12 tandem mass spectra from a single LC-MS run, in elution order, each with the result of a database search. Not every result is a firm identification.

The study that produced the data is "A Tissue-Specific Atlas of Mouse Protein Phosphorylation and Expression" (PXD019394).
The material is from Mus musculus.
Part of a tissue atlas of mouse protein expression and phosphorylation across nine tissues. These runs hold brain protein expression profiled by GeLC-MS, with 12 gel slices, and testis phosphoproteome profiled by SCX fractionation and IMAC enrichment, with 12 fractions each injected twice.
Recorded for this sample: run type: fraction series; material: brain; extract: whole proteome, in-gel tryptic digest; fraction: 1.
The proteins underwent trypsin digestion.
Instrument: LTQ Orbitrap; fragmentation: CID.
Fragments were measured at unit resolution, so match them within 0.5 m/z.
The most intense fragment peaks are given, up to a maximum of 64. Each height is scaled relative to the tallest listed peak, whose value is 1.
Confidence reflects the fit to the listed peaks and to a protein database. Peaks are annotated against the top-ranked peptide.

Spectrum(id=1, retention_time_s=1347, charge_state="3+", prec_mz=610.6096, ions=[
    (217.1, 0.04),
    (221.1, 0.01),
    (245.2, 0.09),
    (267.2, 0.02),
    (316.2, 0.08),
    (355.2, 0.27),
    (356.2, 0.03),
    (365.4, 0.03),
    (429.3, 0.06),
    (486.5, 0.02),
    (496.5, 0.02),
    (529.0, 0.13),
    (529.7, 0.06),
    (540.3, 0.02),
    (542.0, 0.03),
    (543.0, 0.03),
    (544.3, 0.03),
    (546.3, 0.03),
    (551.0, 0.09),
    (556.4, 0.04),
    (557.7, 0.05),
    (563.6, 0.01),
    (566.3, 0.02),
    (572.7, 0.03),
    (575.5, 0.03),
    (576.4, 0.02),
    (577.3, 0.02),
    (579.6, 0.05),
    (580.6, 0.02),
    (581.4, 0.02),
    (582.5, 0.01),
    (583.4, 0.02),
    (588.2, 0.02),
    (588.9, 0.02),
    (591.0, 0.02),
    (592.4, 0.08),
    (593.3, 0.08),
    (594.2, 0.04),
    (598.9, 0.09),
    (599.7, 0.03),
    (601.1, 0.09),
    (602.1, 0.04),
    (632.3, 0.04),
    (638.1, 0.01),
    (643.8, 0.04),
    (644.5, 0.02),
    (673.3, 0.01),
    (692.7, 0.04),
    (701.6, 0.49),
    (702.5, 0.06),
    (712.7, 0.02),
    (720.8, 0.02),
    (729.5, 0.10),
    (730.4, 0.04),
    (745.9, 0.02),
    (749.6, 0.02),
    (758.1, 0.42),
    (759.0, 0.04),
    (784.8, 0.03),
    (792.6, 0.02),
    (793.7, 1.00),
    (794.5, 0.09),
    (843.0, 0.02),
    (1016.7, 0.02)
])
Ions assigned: none made
First choice: no reliable match
Precursor neutral mass: 1828.807 Da

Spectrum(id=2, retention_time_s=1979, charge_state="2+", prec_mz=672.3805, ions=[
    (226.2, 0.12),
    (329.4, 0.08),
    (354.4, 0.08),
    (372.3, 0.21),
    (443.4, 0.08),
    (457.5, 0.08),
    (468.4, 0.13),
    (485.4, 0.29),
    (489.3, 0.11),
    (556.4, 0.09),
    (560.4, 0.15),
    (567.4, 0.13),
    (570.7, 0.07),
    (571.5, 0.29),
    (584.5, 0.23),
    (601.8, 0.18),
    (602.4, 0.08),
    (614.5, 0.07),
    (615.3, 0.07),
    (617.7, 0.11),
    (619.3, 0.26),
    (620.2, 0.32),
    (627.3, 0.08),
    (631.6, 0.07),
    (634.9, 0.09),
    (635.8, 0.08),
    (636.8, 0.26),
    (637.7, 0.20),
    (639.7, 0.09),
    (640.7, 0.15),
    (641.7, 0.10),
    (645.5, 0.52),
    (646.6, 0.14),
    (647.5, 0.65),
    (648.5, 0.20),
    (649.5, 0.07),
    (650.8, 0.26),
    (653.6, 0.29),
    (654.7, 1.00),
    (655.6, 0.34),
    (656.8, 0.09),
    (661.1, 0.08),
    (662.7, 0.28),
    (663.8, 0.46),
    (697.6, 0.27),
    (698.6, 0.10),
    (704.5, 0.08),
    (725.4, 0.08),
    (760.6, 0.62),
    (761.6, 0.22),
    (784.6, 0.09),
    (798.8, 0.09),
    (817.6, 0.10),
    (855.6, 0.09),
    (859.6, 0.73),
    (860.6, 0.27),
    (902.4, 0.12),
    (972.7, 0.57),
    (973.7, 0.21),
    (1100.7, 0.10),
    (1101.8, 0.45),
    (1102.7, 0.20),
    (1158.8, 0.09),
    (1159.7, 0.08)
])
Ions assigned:
489.3	y_5
560.4	y_6 +A
647.5	y_7 +S
760.6	y_8 +L
859.6	y_9 +V
972.7	y_10 +I
1101.8	y_11 +E
372.3	b_3 +[Carbamidomethyl]-GKE
485.4	b_4 +I
584.5	b_5 +V
697.6	b_6 +L
784.6	b_7 +S
855.6	b_8 +A
1100.7	b_11 +GST
354.4	b_3-H2O
468.4	b_4-NH3
567.4	b_5-NH3
556.4	a_5
226.2	b_2-NH3 or y_2-H2O
663.8	parent-H2O^2
648.5	y_7 isotope
698.6	b_6 isotope
761.6	y_8 isotope
860.6	y_9 isotope
973.7	y_10 isotope
1102.7	y_11 isotope
First choice: [Carbamidomethyl]-GKEIVLSAGSTPK
Conf.: about even
Not ruled out: GK[Carbamidomethyl]EIVLSAGSTPK (less likely); GKE[Carbamidomethyl]IVLSAGSTPK (less likely)
The fragments leave the site open.
Protein's organism: Mus musculus
Precursor neutral mass: 1342.746 Da

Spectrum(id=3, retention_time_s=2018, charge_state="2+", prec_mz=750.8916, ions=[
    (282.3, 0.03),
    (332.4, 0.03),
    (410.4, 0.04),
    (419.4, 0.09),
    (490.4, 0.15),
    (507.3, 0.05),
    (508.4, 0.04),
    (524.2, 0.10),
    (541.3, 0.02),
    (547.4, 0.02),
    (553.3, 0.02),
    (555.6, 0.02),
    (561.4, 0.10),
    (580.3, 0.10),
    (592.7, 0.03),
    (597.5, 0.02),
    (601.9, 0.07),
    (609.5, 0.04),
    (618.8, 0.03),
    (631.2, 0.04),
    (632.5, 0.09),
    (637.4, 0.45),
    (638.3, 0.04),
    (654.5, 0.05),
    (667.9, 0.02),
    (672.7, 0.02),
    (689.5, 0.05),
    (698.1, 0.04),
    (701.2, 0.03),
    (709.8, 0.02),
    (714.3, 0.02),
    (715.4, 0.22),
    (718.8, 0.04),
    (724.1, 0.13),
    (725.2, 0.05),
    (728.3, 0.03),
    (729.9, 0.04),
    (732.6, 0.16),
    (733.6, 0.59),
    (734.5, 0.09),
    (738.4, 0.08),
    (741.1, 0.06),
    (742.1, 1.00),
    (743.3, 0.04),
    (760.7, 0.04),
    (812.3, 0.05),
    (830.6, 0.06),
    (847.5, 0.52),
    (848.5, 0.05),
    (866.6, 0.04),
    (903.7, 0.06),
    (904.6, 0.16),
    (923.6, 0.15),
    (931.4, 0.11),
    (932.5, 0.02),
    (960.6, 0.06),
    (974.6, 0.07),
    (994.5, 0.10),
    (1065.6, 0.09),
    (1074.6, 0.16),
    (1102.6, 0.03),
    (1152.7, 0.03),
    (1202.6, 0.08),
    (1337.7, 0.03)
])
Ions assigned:
332.4	y_4
419.4	y_5 +S
490.4	y_6 +A
561.4	y_7 +A
632.5	y_8 +A
847.5	y_10 +SQ
960.6	y_11 +I
1074.6	y_12 +N
1202.6	y_13 +Q
601.9	y_13^2
541.3	b_4
654.5	b_5 +I
830.6	y_10-NH3
282.3	b_2-NH3
410.4	b_3-NH3
524.2	b_4-NH3
637.4	b_5-NH3
923.6	b_8-NH3
994.5	b_9-NH3
1065.6	b_10-NH3
1152.7	b_11-NH3
1337.7	b_14-NH3
742.1	parent-H2O^2
638.3	b_5-NH3 isotope
848.5	y_10 isotope
First choice: [Carbamidomethyl]-QLQNISQAAASGGAK
Conf.: about even
Not ruled out: none in contention
Precursor neutral mass: 1499.769 Da

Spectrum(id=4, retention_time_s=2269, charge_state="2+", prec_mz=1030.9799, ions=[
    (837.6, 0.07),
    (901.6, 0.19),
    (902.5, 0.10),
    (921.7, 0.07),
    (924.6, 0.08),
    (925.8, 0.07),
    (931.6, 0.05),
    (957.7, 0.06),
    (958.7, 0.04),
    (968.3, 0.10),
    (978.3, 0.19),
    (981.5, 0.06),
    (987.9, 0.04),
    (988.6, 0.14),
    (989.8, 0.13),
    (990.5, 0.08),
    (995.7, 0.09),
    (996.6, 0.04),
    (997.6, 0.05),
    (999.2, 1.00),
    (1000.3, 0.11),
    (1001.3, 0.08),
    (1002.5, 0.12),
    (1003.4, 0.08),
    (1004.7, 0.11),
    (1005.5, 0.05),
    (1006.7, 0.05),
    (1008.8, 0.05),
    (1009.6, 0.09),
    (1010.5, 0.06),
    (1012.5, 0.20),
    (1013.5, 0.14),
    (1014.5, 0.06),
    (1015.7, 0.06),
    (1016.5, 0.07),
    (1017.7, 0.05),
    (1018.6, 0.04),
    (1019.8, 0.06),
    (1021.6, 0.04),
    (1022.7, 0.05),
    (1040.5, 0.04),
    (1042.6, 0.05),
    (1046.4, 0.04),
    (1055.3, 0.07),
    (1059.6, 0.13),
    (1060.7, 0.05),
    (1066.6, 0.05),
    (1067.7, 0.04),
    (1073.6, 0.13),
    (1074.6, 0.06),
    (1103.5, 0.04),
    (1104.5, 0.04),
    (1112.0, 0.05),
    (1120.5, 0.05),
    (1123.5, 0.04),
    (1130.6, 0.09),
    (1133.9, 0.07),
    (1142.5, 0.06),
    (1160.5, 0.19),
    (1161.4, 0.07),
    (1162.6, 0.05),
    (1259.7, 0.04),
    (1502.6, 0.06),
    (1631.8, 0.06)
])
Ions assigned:
901.6	y_7
988.6	y_8 +S
1059.6	y_9 +A
1130.6	y_10 +A
1259.7	y_11 +E
1631.8	y_14 +EGE[Carbamidomethyl]
1002.5	b_9
1073.6	b_10 +A
1160.5	b_11 +S
1042.6	y_9-NH3
1142.5	b_11-H2O
902.5	y_7 isotope
1003.4	b_9 isotope
1060.7	y_9 isotope
1074.6	b_10 isotope
1161.4	b_11 isotope
First choice: GKEDEGE[Carbamidomethyl]EAASPM[Oxidation]LQIQR
Conf.: less likely
Not ruled out: GKEDEGEE[Carbamidomethyl]AASPM[Oxidation]LQIQR (less likely)
The fragments leave the site open.
Precursor neutral mass: 2059.945 Da

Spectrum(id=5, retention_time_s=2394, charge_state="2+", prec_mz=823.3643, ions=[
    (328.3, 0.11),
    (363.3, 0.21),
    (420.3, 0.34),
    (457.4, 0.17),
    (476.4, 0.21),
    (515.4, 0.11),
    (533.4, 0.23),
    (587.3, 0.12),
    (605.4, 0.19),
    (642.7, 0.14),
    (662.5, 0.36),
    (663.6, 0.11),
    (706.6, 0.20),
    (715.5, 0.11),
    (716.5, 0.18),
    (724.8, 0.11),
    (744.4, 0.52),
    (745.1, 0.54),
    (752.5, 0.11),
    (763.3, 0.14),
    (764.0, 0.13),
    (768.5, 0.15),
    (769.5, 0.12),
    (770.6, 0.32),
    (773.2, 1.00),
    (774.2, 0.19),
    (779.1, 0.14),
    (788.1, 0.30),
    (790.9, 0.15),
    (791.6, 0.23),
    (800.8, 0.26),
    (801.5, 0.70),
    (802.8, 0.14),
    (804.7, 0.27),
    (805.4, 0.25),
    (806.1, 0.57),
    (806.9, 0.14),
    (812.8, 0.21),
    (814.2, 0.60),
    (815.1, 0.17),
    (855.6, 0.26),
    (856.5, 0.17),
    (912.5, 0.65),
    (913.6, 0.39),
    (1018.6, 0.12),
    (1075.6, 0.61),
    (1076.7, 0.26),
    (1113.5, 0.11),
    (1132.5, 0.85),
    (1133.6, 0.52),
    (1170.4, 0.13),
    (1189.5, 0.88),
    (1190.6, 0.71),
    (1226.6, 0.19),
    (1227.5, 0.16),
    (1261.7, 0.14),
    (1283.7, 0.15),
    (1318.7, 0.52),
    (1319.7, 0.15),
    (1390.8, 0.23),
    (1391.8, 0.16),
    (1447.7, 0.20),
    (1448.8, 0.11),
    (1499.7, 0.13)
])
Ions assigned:
363.3	y_3 +SEK
476.4	y_4 +I
605.4	y_5 +E
768.5	y_6 +Y
855.6	y_7 +S
1018.6	y_8 +Y
1075.6	y_9 +G
1132.5	y_10 +G
1318.7	y_11 +E[Carbamidomethyl]
1447.7	y_12 +E
773.2	y_13^2 +P
328.3	b_3 +TPE
791.6	b_7
1170.4	b_10 +SYE
1283.7	b_11 +I
1499.7	b_13 +SE
587.3	y_5-H2O
814.2	parent-H2O^2
856.5	y_7 isotope
1076.7	y_9 isotope
1133.6	y_10 isotope
1319.7	y_11 isotope
1448.8	y_12 isotope
First choice: TPEE[Carbamidomethyl]GGYSYEISEK
Conf.: less likely
Not ruled out: [Carbamidomethyl]-TPEEGGYSYEISEK (less likely); TPEEGGYSYEISE[Carbamidomethyl]K (less likely); TPEEGGYSYE[Carbamidomethyl]ISEK (less likely)
The fragments leave the site open.
Precursor neutral mass: 1644.714 Da

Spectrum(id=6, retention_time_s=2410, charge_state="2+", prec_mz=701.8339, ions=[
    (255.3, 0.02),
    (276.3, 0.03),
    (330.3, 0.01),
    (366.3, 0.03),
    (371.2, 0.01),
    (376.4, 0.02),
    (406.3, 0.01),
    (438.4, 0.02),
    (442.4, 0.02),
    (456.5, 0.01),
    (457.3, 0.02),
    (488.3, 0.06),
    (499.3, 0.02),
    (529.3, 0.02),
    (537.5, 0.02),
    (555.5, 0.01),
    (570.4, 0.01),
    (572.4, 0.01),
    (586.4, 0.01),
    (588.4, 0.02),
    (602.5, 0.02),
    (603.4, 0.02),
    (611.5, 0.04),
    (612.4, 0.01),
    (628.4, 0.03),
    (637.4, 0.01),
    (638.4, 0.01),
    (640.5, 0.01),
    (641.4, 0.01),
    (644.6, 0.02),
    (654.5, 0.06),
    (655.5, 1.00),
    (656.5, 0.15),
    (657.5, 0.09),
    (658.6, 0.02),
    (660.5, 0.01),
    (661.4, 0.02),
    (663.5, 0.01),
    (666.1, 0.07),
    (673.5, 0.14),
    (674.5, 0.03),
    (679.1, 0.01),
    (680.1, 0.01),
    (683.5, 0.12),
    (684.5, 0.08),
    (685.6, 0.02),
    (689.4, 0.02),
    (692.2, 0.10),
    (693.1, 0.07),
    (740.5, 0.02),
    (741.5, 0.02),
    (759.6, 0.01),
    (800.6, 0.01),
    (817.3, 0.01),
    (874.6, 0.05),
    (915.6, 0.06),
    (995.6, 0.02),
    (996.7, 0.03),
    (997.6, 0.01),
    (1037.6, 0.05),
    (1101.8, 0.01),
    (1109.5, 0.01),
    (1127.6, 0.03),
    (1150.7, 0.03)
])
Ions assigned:
276.3	y_2 +TR
488.3	y_4 +PN[Deamidated]
874.6	y_8
1037.6	y_9 +Y
1150.7	y_10 +L
366.3	b_3 +DHL
915.6	b_8
1127.6	b_10 +PN[Deamidated]
First choice: DHLYGTLDPN[Deamidated]TR
Conf.: highly likely
Not ruled out: none in contention
Mods: deamidation on N10
Theoretical neutral mass: 1401.6525 Da
Explained intensity: 12%
Bond coverage: 5 of 11
Protein's organism: Mus musculus
Precursor neutral mass: 1401.653 Da

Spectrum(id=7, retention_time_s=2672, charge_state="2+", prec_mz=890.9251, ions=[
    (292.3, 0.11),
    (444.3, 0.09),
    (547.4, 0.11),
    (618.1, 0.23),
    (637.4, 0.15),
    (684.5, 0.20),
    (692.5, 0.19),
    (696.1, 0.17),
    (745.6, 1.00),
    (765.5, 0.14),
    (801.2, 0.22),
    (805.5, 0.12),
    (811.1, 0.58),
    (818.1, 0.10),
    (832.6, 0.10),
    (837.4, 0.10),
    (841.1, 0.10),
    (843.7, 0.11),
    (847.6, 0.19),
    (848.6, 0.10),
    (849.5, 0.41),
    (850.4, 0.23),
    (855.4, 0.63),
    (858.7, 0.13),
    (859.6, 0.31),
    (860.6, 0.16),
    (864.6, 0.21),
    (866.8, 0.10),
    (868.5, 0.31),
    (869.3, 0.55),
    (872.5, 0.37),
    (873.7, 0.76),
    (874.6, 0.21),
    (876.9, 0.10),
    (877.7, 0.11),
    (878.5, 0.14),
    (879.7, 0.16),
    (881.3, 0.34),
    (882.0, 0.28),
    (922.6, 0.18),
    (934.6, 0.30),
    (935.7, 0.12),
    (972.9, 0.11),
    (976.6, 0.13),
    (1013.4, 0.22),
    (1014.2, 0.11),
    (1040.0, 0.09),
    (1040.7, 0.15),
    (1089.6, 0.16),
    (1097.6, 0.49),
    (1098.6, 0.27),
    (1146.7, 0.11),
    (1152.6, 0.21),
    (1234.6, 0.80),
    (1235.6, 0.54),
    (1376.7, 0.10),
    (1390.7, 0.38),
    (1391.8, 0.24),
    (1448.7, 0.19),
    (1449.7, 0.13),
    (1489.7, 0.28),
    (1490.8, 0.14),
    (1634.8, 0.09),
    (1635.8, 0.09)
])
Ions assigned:
692.5	y_5
805.5	y_6 +L
934.6	y_7 +E
1097.6	y_8 +Y
1234.6	y_9 +H
618.1	y_9^2
1390.7	y_11 +GV
696.1	y_11^2
1489.7	y_12 +V
745.6	y_12^2
292.3	b_2 +YQ
547.4	b_5 +VGV
684.5	b_6 +H
847.6	b_7 +Y
976.6	b_8 +E
1089.6	b_9 +L
1448.7	b_12 +TEE
1634.8	b_13 +E[Carbamidomethyl]
818.1	b_13^2
444.3	y_3-H2O
882.0	parent-H2O^2
848.6	b_7 isotope
935.7	y_7 isotope
1098.6	y_8 isotope
1235.6	y_9 isotope
1391.8	y_11 isotope
1449.7	b_12 isotope
1490.8	y_12 isotope
1635.8	b_13 isotope
First choice: YQVGVHYELTEEE[Carbamidomethyl]K
Conf.: about even
Not ruled out: YQVGVHYELTE[Carbamidomethyl]EEK (less likely); YQVGVHYELTEE[Carbamidomethyl]EK (less likely)
The fragments leave the site open.
Precursor neutral mass: 1779.836 Da

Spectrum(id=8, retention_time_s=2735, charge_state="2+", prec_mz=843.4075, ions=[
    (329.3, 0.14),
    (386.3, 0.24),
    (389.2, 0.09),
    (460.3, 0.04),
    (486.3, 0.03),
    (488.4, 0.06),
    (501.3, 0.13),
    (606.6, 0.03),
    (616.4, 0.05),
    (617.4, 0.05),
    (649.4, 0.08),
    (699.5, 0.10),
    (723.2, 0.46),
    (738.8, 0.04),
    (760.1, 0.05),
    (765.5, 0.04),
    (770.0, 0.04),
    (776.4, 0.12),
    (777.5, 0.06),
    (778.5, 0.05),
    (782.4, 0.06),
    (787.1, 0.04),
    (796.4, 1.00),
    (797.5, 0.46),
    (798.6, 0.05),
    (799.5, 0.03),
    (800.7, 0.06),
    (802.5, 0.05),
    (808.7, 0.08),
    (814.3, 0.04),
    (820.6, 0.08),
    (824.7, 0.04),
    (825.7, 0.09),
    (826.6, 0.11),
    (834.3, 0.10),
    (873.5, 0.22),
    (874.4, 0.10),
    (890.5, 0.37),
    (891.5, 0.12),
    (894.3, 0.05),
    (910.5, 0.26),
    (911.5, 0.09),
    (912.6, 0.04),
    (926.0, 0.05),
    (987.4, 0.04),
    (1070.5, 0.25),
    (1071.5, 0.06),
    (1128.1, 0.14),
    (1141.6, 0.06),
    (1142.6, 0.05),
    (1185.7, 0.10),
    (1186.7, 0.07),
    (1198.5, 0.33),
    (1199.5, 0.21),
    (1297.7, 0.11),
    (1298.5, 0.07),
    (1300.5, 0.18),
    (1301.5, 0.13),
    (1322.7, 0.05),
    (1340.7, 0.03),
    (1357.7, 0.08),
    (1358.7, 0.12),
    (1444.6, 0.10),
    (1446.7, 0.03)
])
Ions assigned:
329.3	y_3 +PGR
501.3	y_4 +D[Carbamidomethyl]
699.5	y_6 +PT
796.4	y_7 +P
910.5	y_8 +N
1070.5	y_9 +C[Carbamidomethyl]
1141.6	y_10 +A
1198.5	y_11 +G
1297.7	y_12 +V
649.4	y_12^2
1444.6	y_13 +F
723.2	y_13^2
787.1	y_14^2 +Q
389.2	b_3 +IQF
488.4	b_4 +V
616.4	b_6 +GA
776.4	b_7 +C[Carbamidomethyl]
890.5	b_8 +N
987.4	b_9 +P
1185.7	b_11 +PT
1357.7	b_12 +D[Carbamidomethyl]
873.5	b_8-NH3
1340.7	b_12-NH3
460.3	a_4
834.3	parent-H2O^2
777.5	b_7 isotope
797.5	y_7 isotope
874.4	b_8-NH3 isotope
891.5	b_8 isotope
911.5	y_8 isotope
1071.5	y_9 isotope
1142.6	y_10 isotope
1186.7	b_11 isotope
1199.5	y_11 isotope
1298.5	y_12 isotope
First choice: IQFVGAC[Carbamidomethyl]NPPTD[Carbamidomethyl]PGR
Conf.: more likely than not
Not ruled out: none in contention
Precursor neutral mass: 1684.800 Da

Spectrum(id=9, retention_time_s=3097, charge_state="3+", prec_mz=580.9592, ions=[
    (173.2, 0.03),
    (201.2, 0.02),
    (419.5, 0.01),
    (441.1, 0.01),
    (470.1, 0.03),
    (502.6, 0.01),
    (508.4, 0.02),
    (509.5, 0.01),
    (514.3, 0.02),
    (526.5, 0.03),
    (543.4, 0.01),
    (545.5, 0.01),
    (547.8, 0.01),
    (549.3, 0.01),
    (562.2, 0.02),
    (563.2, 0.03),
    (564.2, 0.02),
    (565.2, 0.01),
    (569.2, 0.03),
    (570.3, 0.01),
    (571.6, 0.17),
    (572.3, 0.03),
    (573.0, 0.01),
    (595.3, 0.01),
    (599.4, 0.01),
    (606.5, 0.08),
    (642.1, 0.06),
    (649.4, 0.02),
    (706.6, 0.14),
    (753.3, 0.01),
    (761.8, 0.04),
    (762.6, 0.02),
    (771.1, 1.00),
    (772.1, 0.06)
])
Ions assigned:
470.1	y_7^2
526.5	y_8^2 +L
606.5	y_9^2 +C[Carbamidomethyl]
642.1	y_10^2 +A
706.6	y_11^2 +E
771.1	y_12^2 +E
201.2	b_2 +SI
761.8	y_12-H2O^2
173.2	a_2
First choice: SIEEAC[Carbamidomethyl]LTLQH[Carbamidomethyl]LNR
Conf.: more likely than not
Not ruled out: none in contention
Precursor neutral mass: 1739.856 Da

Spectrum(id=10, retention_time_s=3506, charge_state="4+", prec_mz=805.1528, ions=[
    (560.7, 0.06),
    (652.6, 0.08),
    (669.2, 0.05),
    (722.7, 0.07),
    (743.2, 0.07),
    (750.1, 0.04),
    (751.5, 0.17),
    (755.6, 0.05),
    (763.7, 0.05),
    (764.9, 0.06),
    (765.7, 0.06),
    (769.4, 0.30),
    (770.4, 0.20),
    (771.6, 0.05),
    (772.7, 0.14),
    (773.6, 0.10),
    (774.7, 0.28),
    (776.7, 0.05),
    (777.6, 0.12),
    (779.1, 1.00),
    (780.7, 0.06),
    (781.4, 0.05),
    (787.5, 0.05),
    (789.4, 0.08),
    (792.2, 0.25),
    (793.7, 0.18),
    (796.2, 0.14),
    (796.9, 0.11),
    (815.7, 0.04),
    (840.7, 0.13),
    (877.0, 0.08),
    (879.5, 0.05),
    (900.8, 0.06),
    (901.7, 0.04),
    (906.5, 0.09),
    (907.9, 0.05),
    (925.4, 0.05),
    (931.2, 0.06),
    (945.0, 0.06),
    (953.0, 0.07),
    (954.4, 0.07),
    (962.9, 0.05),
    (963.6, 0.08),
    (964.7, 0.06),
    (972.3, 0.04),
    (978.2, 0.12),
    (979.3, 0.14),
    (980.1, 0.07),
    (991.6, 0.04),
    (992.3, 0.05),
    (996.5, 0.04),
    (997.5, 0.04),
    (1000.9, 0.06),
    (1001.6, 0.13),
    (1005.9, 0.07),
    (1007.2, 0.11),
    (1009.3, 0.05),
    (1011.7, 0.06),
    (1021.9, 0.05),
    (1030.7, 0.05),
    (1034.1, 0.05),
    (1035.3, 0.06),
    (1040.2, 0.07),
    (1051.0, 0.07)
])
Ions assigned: none made
First choice: no reliable match
Precursor neutral mass: 3216.582 Da

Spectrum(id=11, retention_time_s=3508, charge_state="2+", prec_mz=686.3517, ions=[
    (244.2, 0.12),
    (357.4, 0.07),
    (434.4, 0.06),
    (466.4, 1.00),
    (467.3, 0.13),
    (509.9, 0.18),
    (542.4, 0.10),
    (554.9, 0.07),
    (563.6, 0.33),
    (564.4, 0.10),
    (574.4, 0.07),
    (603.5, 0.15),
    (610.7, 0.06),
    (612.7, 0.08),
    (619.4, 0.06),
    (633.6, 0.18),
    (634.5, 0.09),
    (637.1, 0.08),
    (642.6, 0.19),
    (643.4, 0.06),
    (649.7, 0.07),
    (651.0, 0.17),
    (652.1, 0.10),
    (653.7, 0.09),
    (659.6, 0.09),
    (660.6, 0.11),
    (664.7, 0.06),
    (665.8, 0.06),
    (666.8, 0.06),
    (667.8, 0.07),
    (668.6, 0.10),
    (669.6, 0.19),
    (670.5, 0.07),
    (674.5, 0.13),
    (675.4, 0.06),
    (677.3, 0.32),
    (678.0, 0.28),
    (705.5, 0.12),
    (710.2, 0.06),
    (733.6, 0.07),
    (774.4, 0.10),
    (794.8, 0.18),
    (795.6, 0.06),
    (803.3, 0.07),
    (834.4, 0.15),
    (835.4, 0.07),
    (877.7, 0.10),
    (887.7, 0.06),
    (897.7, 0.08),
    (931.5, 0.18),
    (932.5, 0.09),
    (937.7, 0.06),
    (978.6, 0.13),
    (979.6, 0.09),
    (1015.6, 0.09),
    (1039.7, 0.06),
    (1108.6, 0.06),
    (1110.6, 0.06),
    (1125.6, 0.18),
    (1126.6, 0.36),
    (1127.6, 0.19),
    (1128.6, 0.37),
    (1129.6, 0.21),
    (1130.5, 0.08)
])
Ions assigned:
244.2	y_2 +PK
357.4	y_3 +I
542.4	y_5 +GQ
705.5	y_6 +Y
978.6	y_8 +TD[Carbamidomethyl]
1125.6	y_9 +F
563.6	y_9^2
1015.6	b_8
1128.6	b_9 +I
1108.6	y_9-NH3
1110.6	b_9-H2O
677.3	parent-H2O^2
979.6	y_8 isotope
1129.6	b_9 isotope
First choice: VFFTD[Carbamidomethyl]YGQIPK
Conf.: highly likely
Not ruled out: none in contention
Mods: carbamidomethylation on D5
Theoretical neutral mass: 1370.6871 Da
Explained intensity: 26%
Bond coverage: 6 of 10
Protein's organism: Mus musculus
Precursor neutral mass: 1370.689 Da

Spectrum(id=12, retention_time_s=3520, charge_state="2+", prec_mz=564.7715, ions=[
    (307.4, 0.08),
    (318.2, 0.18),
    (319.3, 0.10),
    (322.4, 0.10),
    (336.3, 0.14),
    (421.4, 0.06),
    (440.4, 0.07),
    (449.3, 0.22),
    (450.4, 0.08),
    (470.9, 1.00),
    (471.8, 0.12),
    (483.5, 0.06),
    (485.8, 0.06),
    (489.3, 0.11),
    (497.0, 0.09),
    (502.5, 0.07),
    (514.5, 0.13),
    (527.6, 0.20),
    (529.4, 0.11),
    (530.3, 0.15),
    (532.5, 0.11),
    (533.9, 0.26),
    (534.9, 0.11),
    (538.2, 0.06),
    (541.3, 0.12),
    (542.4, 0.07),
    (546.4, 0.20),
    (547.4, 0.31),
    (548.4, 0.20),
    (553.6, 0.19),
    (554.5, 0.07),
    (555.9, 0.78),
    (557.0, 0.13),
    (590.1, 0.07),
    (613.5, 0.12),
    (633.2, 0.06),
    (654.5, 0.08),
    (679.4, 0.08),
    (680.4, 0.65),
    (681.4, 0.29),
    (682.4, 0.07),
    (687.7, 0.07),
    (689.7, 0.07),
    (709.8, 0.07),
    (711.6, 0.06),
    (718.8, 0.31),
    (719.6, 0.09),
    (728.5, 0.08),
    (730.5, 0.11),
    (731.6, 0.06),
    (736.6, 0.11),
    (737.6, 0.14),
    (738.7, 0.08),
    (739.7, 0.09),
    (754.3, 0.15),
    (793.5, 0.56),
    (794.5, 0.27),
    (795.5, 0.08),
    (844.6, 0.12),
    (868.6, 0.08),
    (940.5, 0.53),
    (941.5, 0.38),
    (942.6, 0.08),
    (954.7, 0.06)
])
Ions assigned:
322.4	y_2 +FR
680.4	y_5 +DD[Carbamidomethyl]A
793.5	y_6 +L
940.5	y_7 +F
470.9	y_7^2
514.5	y_8^2 +S
336.3	b_3 +TSF
449.3	b_4 +L
318.2	b_3-H2O
546.4	b_5-H2O
421.4	a_4
555.9	parent-H2O^2
450.4	b_4 isotope
681.4	y_5 isotope
794.5	y_6 isotope
941.5	y_7 isotope
First choice: TSFLDD[Carbamidomethyl]AFR
Conf.: about even
Not ruled out: TSFLD[Carbamidomethyl]DAFR (less likely)
The fragments leave the site open.
Precursor neutral mass: 1127.528 Da